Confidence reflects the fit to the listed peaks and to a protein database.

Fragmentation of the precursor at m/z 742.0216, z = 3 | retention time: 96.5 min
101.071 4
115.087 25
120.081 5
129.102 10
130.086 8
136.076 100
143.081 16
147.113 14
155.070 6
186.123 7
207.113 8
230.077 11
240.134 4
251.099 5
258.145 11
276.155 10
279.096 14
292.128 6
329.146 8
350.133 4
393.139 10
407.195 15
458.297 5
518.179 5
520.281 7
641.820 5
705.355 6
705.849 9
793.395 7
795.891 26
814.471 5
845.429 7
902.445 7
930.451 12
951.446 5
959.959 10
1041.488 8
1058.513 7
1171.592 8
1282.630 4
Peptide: AAYDNVYQQLQHC[Carbamidomethyl]LLMEK
P(correct): 99%
Modifications: carbamidomethylation on C13; Monoisotopic mass: 2223.0453 Da; Precursor mass error: -1.0 ppm; Share of listed intensity explained: 89%; Cleavages seen: 13 of 17; Organism: Homo sapiens; Observed mass: 2223.043 Da
What each peak is:
101.071 imm(Q)
115.087 a2
129.102 y1-H2O
130.086 y1-NH3
136.076 imm(Y)
143.081 b2
147.113 y1
230.077 internal DN
258.145 y2-H2O
276.155 y2
279.096 internal YD
292.128 internal YQ
329.146 internal DNV
350.133 internal AYD
393.139 internal YDN
407.195 y3
520.281 y4
641.820 y10-NH3(2+)
705.355 y11-H2O(2+)
705.849 y11-NH3(2+)
793.395 y6
795.891 y12(2+)
845.429 y13(2+)
902.445 y14(2+)
930.451 y7
951.446 y15-NH3(2+)
959.959 y15(2+)
1041.488 y16(2+)
1058.513 y8
1171.592 y9
1282.630 y10-NH3

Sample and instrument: Species sampled: Homo sapiens. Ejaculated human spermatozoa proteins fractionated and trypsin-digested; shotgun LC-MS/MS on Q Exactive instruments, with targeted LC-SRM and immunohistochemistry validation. Experimental condition: material: ejaculated spermatozoa. The proteins were cleaved with trypsin. Fragmentation was carried out by HCD.